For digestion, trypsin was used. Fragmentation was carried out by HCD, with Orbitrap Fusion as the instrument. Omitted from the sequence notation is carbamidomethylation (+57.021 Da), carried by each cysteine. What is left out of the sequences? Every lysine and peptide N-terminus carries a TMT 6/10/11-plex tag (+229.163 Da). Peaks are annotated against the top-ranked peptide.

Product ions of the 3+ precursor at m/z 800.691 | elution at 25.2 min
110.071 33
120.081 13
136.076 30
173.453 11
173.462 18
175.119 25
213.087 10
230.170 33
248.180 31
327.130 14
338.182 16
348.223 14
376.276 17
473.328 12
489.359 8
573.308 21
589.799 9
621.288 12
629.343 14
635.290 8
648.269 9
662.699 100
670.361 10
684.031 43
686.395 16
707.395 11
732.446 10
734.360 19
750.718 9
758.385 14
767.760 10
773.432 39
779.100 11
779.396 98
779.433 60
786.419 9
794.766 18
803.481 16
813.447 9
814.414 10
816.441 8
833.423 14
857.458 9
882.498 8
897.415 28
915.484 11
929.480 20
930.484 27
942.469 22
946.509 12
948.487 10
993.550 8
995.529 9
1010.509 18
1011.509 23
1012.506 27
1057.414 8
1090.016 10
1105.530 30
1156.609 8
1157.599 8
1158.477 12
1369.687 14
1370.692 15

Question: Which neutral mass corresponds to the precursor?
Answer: M = (m/z − 1.00728) × 3 = 2399.051 Da.

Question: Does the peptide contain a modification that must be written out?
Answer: Negative.

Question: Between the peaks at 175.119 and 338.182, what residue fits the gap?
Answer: Observed difference: 163.063. Matching residue: tyrosine (Y). Residue mass: 163.063.

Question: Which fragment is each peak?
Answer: 175.12 is y1, 338.18 is y2, 814.41 is y6, 942.47 is y7, 1105.53 is y8, 621.29 is b4, 1057.41 is b7, 1158.48 is b8, 648.27 is b9 2+, 110.07 is imm H, 120.08 is imm F, 136.08 is imm Y, 230.17 is cleaved tag

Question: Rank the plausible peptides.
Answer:
1. GSSCFECTHYQSFLEYR (0.99)

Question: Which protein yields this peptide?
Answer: Catechol O-methyltransferase (COMT, P21964), residues 235 to 251.

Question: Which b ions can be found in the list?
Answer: b4, b7, b8 and b9.

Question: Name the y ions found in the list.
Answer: y1, y2, y6, y7 and y8.

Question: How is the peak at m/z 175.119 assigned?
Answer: The peak at m/z 175.119 is y1: the last residue (R), charge 1+.